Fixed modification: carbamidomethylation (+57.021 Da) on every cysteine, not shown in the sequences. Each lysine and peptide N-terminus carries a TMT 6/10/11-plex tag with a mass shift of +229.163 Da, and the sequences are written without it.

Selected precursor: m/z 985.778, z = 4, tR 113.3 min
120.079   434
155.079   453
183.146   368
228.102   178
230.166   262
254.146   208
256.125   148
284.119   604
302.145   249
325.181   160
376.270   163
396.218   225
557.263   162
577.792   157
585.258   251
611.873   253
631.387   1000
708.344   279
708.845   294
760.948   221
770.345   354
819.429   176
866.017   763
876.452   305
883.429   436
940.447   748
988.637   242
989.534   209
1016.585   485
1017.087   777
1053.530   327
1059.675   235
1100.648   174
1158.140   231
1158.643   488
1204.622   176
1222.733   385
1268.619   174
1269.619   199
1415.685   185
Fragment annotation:
120.079,imm. F
155.079,int. PG
230.166,tag ion
256.125,int. PAS
284.119,int. PGE
302.145,int. PGF
325.181,int. PLN
376.270,y1
396.218,int. PLNA
585.258,int. PGEPGF
611.873,y7++
631.387,y4
760.948,y10++
770.345,b4
819.429,b5-CH4SO
866.017,y12++
876.452,b6-CH4SO
883.429,b5
940.447,b6
988.637,y5
989.534,b7-CH4SO
1016.585,y15++
1017.087,y15++ 13C
1053.530,b7
1059.675,y6
1158.140,y18++
1158.643,y18++ 13C
1204.622,b9-CH4SO
1222.733,y7
1268.619,b9
1269.619,b9 13C
1415.685,b10
Best hit: EM(+15.99)YTLGITNFPIPGEPGFPLNAIYAKPASK
Chance of being right: 90%
PTMs: oxidation on M2; Formula: C176[13C]12H290N37[15N]3O49S; Matched intensity: 86%; Bond coverage: 15 of 29; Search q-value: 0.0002; Source protein: Actin-related protein 2/3 complex subunit 3 (Arpc3, Q9JM76); Stretches of unproven order: E1-T4, T8-N9, P11-I12, P13-E15, P16-F18, P19-L20, N21-I23, P27-S29

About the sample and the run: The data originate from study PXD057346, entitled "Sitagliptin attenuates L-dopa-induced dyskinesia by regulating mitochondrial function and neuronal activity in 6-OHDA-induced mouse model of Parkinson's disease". Sample species: Mus musculus. Sample conditions: run type: fraction series; material: striatum; mixed conditions: vehicle + L-dopa and sitagliptin + L-dopa; fraction: fraction 03. Proteins were digested with trypsin. Fragmentation: HCD; instrument: Orbitrap Exploris 240.